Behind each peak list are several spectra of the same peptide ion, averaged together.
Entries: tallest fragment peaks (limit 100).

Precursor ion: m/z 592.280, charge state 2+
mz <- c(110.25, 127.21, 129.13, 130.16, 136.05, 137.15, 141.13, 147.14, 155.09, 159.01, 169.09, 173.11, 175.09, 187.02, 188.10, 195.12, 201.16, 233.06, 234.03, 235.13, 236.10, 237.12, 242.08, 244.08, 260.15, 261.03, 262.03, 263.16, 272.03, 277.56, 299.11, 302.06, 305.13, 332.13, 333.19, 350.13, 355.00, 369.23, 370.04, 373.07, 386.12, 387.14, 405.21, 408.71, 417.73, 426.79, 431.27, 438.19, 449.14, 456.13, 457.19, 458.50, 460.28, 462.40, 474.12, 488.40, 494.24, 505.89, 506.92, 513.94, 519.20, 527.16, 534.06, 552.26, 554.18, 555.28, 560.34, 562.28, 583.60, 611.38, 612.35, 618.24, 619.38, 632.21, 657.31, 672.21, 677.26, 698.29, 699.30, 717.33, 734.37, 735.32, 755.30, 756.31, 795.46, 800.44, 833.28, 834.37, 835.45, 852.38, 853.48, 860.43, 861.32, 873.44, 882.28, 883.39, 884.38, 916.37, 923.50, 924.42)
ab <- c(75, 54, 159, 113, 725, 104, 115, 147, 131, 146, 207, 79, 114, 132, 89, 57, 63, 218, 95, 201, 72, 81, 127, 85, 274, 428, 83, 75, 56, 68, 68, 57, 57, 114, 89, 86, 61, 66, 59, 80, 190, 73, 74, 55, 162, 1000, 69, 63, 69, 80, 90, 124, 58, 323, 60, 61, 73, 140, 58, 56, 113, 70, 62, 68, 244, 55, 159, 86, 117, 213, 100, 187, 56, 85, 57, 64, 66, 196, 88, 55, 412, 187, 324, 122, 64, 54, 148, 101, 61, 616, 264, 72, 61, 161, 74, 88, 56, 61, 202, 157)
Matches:
  MEAPGSGPAPGGR - firm
Modified residues: none | Chemical formula: C48H78N16O17S | Theoretical neutral mass: 1182.5452 Da | Order taken from the database: M1-E2, P10-G12
Peak identities:
  175.09 y1
  233.06 a2
  261.03 b2
  277.56 y6^2+
  332.13 b3
  386.12 y4
  426.79 y10^2+
  457.19 y5
  462.40 y11^2+
  554.18 y6
  611.38 y7
  612.35 y7 isotope
  698.29 y8
  699.30 y8 isotope
  755.30 y9
  756.31 y9 isotope
  852.38 y10
  853.48 y10 isotope
  923.50 y11

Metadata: Organism: Zea mays. Fragmentation: HCD. Fragment masses are of low resolution, good to about 0.5 m/z.